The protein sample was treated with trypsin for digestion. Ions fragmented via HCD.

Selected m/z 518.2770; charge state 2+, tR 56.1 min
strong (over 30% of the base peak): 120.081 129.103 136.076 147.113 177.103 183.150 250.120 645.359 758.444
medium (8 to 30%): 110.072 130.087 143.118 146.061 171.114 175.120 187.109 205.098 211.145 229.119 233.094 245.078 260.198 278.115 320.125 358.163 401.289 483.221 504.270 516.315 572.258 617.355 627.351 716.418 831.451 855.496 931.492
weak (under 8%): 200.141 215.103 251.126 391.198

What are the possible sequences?
#1 NYIEDLLR	0.99

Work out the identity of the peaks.
- a2, 250.12
- y6, 758.44
- y5, 645.36
- Imm-Y, 136.08
- y1, 175.12
- internal IED, 358.16
- y3, 401.29
- y4, 516.32
- b2, 278.12
- y5-H2O, 627.35
- b3, 391.20

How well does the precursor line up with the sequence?
Against the calculated m/z of 518.2771, the error is -0.2 ppm.